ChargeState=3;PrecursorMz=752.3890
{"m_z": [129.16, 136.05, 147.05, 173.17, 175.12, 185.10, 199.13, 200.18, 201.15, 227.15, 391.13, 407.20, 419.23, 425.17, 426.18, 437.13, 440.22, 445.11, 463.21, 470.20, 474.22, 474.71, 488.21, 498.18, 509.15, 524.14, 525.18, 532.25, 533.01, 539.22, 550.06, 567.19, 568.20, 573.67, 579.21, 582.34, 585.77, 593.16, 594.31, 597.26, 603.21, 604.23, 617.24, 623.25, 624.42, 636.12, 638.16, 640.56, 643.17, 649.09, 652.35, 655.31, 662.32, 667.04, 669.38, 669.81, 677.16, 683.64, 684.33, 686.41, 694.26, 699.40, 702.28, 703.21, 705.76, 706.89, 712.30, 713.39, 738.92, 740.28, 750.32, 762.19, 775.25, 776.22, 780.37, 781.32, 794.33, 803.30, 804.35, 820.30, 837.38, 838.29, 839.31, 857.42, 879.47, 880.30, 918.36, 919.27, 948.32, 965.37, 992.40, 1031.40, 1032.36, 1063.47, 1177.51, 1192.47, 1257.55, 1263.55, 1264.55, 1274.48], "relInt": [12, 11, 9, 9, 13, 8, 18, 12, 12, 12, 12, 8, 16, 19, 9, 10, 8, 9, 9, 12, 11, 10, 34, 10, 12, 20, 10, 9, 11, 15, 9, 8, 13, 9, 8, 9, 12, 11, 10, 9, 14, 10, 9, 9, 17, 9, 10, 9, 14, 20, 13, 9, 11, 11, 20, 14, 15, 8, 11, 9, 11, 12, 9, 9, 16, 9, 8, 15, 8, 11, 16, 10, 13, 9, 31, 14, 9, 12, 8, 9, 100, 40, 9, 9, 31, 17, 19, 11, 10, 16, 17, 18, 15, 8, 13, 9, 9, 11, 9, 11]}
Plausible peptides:
1. VTSHVQQVIANIQPHDSPER [0.99]
PTMs: none
Chemical formula: C96H155N31O32
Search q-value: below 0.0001
Protein: Pyridine nucleotide-disulphide oxidoreductase dimerisation region (Tery_3348, Q10Z74)
Location: 83-102
Neutral mass: 2254.145 Da
Order not shown by the fragments: V1-H4, V5-Q6, S17-E19
Identified fragments:
837.38  y7
838.29  y7 iso1
488.21  y4
780.37  b7
879.47  b8
425.17  b4
880.30  b8 iso1
965.37  y8
603.21  y5
781.32  b7 iso1
652.35  b6
1177.51  b11
175.12  y1
470.20  y4-H2O
201.15  b2 or y3++
1263.55  y11
740.28  y6
1264.55  y11 iso1
1192.47  y10
532.25  b10++
820.30  y7-NH3
407.20  b4-H2O
1063.47  b10
440.22  b8++

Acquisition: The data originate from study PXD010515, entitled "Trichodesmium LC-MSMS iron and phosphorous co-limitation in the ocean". Species of origin: Trichodesmium erythraeum IMS101. Experimental condition: strain: IMS101. The digest was prepared with trypsin. Instrument: Orbitrap Fusion. Fragment tolerance: 0.5 m/z.